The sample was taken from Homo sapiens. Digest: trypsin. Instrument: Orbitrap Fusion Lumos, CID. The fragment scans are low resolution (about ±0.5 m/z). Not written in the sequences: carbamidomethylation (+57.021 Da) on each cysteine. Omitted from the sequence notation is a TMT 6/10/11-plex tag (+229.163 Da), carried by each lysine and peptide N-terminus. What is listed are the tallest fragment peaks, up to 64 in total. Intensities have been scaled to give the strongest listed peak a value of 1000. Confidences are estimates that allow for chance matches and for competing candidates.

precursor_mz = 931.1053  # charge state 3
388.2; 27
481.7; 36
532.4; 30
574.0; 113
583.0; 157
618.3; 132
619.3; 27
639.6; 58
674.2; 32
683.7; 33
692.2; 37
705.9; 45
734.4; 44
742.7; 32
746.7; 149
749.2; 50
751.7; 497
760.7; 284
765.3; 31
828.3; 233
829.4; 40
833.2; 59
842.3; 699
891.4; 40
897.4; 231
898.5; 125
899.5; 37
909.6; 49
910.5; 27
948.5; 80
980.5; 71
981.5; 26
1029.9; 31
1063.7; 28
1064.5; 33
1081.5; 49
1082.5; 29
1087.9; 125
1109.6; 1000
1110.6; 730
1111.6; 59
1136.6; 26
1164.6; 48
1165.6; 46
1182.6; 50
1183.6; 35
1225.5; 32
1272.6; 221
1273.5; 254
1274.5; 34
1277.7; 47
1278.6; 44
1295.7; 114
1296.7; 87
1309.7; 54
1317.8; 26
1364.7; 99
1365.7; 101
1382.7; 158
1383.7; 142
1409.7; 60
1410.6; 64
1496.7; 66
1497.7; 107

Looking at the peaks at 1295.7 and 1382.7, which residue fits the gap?
Observed difference: 87.0. Matching residue: serine (S). Residue mass: 87.0.

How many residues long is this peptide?
Length: 22 residues.

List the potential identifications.
LCDFGSATTISHYPDYSWSAQR [almost certain]

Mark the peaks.
734.4: y6+
897.4: y7+ +Y
1109.6: y9+ +PD
1272.6: y10+ +Y
1409.7: y11+ +H
1496.7: y12+ +S
1087.9: y19++
618.3: b3+ +LCD
765.3: b4+ +F
909.6: b6+ +GS
980.5: b7+ +A
1081.5: b8+ +T
1182.6: b9+ +T
1295.7: b10+ +I
1382.7: b11+ +S
760.7: b12++ +H
842.3: b13++ +Y
891.4: b6-H2O+
1164.6: b9-H2O+
1277.7: b10-H2O+
1364.7: b11-H2O+
751.7: b12-H2O++
619.3: b3+ 13C
898.5: y7+ 13C
910.5: b6+ 13C
981.5: b7+ 13C
1082.5: b8+ 13C
1110.6: y9+ 13C
1183.6: b9+ 13C
1278.6: b10-H2O+ 13C
1296.7: b10+ 13C
1383.7: b11+ 13C
1410.6: y11+ 13C

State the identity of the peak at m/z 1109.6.
What appears at m/z 1109.6 is y9+, namely the last 9 residues (PDYSWSAQR), charge 1+.

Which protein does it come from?
Cyclin-G-associated kinase (GAK, O14976), residues 189 to 210.

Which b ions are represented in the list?
b3, b4, b6, b7, b8, b9, b10, b11, b12 and b13.